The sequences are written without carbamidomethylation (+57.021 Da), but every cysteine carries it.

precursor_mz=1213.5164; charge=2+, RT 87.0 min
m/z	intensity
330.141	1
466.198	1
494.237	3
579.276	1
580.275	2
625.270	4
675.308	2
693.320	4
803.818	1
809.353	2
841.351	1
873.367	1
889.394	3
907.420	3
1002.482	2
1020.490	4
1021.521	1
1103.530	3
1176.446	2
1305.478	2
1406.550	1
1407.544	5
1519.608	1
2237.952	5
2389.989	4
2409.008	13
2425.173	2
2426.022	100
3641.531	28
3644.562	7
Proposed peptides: {"TSYNLNDVLTEM(ox)GMTDMFGDR": "tentative", "TSYNLNDVLTEMGM(ox)TDMFGDR": "tentative"}
Protein match: Thyroxine-binding globulin (LOC116062600, A0A8D0A8G9); Protein positions: 330-350; Neutral mass: 2425.018 Da
Peak identities under the best match: 494.237: y4; 625.270: y5; 841.351: y7; 1176.446: y10; 1305.478: y11; 1406.550: y12; 1519.608: y13; 2237.952: y19; 466.198: b4; 579.276: b5; 693.320: b6; 907.420: b8; 1020.490: b9; 330.141: y3-NH3; 675.308: b6-H2O; 889.394: b8-H2O; 1002.482: b9-H2O; 1103.530: b10-H2O; 2426.022: precursor

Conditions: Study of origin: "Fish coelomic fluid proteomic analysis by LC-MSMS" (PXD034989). Digestion enzyme: trypsin. Run on timsTOF Pro.